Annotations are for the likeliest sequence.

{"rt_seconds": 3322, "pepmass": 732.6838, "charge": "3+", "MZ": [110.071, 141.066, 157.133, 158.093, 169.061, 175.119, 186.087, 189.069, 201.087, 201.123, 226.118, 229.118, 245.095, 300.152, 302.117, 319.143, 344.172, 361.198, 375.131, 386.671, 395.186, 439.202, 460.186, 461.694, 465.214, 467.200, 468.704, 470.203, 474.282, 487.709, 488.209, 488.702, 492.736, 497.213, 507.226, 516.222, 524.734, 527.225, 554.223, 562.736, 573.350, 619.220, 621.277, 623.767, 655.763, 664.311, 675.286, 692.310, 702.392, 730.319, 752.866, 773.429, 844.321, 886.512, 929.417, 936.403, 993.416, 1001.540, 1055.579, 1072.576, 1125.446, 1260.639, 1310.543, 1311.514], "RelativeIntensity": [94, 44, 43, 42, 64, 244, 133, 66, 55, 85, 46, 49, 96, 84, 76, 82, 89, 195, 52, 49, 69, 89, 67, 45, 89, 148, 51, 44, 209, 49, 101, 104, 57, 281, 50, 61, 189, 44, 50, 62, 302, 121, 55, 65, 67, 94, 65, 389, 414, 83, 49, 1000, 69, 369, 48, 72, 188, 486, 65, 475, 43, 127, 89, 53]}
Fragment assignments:
y1 175.119
y2 361.198
y3 474.282
y4 573.350
y5 702.392
y6 773.429
y7 886.512
y8 1001.540
y9 1072.576
y11 1260.639
y13++ 752.866
b2 186.087
b5 467.200
b7 621.277
b8 692.310
b9++ 395.186
b10 936.403
b10++ 468.704
b11 993.416
b11++ 497.213
b12++ 562.736
b14++ 655.763
y2-NH3 344.172
b2-NH3 169.061
b8-NH3 675.286
b9-NH3++ 386.671
b10-NH3++ 460.186
b11-CH4SO 929.417
b11-H2O++ 488.209
b11-NH3++ 488.702
b12-NH3++ 554.223
a2 158.093
a5 439.202
a8 664.311
int(GM) 189.069
int(AE) 201.087
int(DI-CO) 201.123
int(PGA) 226.118
int(DI) 229.118
int(PM[+15.9949]) 245.095
int(ADI) 300.152
int(PM[+15.9949]G) 302.117
int(GMAD) 375.131
int(PGAPM[+15.9949]) 470.203
int(PGAPM[+15.9949]G) 527.225
int(PM[+15.9949]GMAD) 619.220
imm(H) 110.071
First choice: ANSGHPGAPM[+15.9949]GMADIAEVLWR
Confidence: near certain
Modifications: oxidation on M10
Elemental formula: C94H146N28O29S2
Theoretical neutral mass: 2195.0252 Da
Share of listed intensity explained: 86%
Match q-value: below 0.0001
Measured neutral mass: 2195.030 Da
Residues whose order the peaks leave open: A1-N2, S3-H5, P6-G7

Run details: The digesting enzyme was trypsin. Instrument: Q Exactive, HCD.